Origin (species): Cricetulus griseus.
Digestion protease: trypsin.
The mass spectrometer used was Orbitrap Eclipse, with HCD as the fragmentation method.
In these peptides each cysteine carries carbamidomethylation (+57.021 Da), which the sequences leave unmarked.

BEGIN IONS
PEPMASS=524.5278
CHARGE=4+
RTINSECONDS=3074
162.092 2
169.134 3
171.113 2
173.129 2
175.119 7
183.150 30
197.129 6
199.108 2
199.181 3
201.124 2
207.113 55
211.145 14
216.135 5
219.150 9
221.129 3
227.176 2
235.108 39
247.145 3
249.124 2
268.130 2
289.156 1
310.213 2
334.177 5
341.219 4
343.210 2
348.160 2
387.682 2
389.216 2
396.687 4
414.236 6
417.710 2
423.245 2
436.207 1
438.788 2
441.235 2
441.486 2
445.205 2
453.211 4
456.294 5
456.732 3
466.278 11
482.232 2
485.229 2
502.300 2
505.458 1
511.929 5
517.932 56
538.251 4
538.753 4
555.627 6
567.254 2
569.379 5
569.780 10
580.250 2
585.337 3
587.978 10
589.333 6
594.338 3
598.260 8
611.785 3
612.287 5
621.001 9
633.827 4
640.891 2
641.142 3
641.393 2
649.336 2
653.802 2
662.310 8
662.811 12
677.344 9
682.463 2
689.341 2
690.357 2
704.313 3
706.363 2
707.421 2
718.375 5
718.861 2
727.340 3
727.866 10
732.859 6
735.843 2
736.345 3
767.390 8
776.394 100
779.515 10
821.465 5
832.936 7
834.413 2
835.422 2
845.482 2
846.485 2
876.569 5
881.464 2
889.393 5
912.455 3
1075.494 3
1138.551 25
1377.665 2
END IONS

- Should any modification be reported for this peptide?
  Modifications to report: none.

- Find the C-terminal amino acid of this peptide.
  It is arginine (R).

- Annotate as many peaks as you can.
  169.134 is internal VP-CO, 171.113 is internal PT-CO, 173.129 is internal SL-CO, 175.119 is y1, 183.150 is internal PL-CO, 197.129 is internal VP, 199.108 is internal PT, 201.124 is internal SL, 207.113 is a2, 211.145 is internal PL, 216.135 is internal SK, 235.108 is b2, 310.213 is internal VPL, 334.177 is b3, 389.216 is y3, 414.236 is internal PTSK, 441.235 is y16++++, 441.486 is y16++++ M+1, 456.732 is y8++, 502.300 is y4, 517.932 is y14+++, 555.627 is y15+++, 569.780 is y10++, 587.978 is y16+++, 589.333 is y5, 621.001 is y17+++, 633.827 is y11++, 677.344 is y12++, 718.375 is y6, 718.861 is y13-H2O++, 727.866 is y13++, 767.390 is y14-H2O++, 776.394 is y14++, 832.936 is y15++, 881.464 is y16++, 912.455 is y8, 1138.551 is y10

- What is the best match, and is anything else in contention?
  SFVPLPTSKPEGHESLVDR
Estimated confidence: very high, 99%
Likely co-fragmented peptide: VFTFSVGQHNYDR/3 at m/z 523.92, with 247.145 is b2, 453.211 is y3, 567.254 is y4, 704.313 is y5, 889.393 is y7, 1075.494 is y9